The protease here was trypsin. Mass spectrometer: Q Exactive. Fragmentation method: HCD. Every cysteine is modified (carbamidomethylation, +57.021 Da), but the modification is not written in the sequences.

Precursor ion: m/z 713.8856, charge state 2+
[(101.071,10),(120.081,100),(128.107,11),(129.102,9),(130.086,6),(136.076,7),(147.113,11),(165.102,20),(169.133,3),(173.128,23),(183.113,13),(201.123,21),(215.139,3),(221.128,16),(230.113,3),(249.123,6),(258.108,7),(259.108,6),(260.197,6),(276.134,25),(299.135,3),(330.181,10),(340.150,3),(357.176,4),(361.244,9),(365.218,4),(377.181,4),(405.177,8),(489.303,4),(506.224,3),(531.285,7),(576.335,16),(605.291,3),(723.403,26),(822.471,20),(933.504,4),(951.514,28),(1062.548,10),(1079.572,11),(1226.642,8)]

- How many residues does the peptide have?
  Number of residues: 12.

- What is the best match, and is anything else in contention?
  VTFQEVFSQTLK
Certainty: secure

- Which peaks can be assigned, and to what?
  101.071 → immonium Q
120.081 → immonium F
129.102 → y1-H2O
130.086 → y1-NH3
147.113 → y1
173.128 → a2
183.113 → b2-H2O
201.123 → b2
215.139 → int TL
221.128 → int TF-CO
230.113 → int QT
249.123 → int TF
258.108 → int QE
260.197 → y2
276.134 → int FQ
330.181 → b3-H2O
357.176 → int QEV
361.244 → y3
377.181 → int TFQ
405.177 → int FQE
489.303 → y4
506.224 → int TFQE
531.285 → y9-H2O^2+
576.335 → y5
605.291 → b5
723.403 → y6
822.471 → y7
933.504 → y8-H2O
951.514 → y8
1062.548 → y9-NH3
1079.572 → y9
1226.642 → y10